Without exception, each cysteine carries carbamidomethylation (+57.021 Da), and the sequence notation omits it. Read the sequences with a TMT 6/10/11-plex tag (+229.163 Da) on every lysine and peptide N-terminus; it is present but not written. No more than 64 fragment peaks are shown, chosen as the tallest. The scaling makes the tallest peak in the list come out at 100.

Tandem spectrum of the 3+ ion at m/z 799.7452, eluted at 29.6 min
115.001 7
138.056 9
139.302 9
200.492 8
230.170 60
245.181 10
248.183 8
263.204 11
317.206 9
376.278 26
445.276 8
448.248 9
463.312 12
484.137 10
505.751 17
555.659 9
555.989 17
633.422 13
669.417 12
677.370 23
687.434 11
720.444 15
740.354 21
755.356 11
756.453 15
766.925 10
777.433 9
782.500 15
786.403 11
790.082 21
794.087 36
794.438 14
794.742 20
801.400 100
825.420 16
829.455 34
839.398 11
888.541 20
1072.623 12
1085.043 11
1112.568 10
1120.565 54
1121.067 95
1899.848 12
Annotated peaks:
376.278	y1 +K
463.312	y2 +S
633.422	y4 +GL
720.444	y5 +S
888.541	y7 +PA
1072.623	y9 +PS
829.455	y14^2
317.206	b1 +S
448.248	b2 +M
740.354	b4 +YE
505.751	b6^2 +NR
755.356	b11^2
839.398	b13^2 +PA
794.087	precursor-NH3^3
230.170	whole tag
Shortlist:
#1 SMYENRPMSPSPASGLSK, firm
Molecular formula: C97[13C]8H171N25[15N]2O32S2
Calculated monoisotopic mass: 2396.2234 Da
Precursor mass error: -4.0 ppm
From protein: Membrane-associated guanylate kinase, WW and PDZ domain-containing protein 1 (Magi1, Q6RHR9)
Organism: Mus musculus
Precursor neutral mass: 2396.214 Da

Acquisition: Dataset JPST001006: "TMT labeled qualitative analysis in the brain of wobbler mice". The sample is from Mus musculus. Brain proteins digested, TMT-labelled, pooled, high-pH reversed-phase fractionated; LC-MS/MS on Q Exactive. Sample details: material: brain; tmt mix: wobbler and wild type; fraction: 12. Peptides were produced with trypsin as the protease. For these measurements the instrument was Q Exactive.